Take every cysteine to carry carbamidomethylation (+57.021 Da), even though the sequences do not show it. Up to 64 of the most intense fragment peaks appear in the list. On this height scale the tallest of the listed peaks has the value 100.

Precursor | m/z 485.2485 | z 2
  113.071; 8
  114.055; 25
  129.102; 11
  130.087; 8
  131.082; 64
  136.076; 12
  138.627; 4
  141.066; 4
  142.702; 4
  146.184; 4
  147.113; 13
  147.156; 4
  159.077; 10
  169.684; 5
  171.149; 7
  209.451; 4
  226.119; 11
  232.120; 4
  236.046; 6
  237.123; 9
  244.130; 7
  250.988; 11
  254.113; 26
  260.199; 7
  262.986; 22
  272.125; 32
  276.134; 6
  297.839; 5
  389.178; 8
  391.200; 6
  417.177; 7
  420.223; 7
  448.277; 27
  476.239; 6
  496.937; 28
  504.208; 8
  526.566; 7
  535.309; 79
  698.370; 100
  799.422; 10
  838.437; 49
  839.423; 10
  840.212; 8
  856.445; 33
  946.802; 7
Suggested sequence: (ac)-AGTYSSTLK
Certainty: 0.99
PTMs: acetylation on the N-terminus
Chemical formula: C42H68N10O16
Calculated monoisotopic mass: 968.4815 Da
Intensity explained: 75%
Bond coverage: 7 of 8
Protein: Ankyrin repeat and BTB/POZ domain-containing protein 2 (ABTB2, Q8N961)
Protein positions: 2-10
Species: Homo sapiens
Order not fixed by the main ion series: S6-T7
Fragment annotation:
m/z 147.113: y1
m/z 260.199: y2
m/z 448.277: y4
m/z 535.309: y5
m/z 698.370: y6
m/z 799.422: y7
m/z 856.445: y8
m/z 114.055: b1
m/z 272.125: b3
m/z 129.102: y1-H2O
m/z 130.087: y1-NH3
m/z 838.437: y8-H2O
m/z 839.423: y8-NH3
m/z 254.113: b3-H2O
m/z 417.177: b4-H2O
m/z 504.208: b5-H2O
m/z 244.130: a3
m/z 476.239: p-H2O^2
m/z 131.082: internal GT-CO
m/z 141.066: internal GT-H2O
m/z 159.077: internal GT
m/z 136.076: imm Y

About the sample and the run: The biological source of the sample is Homo sapiens. Digestion enzyme: trypsin. The experiment used HCD for fragmentation.